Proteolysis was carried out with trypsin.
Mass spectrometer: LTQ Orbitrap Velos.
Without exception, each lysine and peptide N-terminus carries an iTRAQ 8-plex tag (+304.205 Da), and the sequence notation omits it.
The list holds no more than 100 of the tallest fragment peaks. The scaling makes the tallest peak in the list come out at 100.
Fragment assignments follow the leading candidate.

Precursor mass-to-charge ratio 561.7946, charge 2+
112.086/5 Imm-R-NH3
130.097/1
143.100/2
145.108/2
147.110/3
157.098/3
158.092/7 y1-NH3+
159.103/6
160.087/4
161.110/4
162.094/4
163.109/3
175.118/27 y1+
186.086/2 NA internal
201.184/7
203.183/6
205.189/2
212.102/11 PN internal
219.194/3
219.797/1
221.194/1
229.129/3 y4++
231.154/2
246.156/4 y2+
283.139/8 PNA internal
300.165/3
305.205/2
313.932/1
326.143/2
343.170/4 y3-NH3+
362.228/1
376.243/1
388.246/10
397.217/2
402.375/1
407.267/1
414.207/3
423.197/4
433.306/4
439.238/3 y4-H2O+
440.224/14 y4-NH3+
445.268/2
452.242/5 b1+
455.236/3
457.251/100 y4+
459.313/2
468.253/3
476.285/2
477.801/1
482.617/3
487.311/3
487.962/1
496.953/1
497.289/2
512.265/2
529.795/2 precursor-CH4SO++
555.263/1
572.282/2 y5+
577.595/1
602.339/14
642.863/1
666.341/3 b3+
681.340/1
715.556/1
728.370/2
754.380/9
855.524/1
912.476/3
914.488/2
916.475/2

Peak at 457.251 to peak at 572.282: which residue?
A gap of 115.031 fits aspartate (D), residue mass 115.027.

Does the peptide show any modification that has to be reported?
Yes. To report: oxidation on M1.

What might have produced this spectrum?
  M[Oxidation]VDPNAR, good, 90%

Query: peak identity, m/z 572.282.
Assignment for m/z 572.282: y5+, i.e. the last 5 residues (DPNAR), charge 1+.

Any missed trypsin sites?
The peptide contains none.

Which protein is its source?
Carbamoyl phosphate synthase arginine-specific large chain (PHATRDRAFT_24195, B7GEG8), residues 142 to 148.

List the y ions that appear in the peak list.
y1, y2, y4 and y5.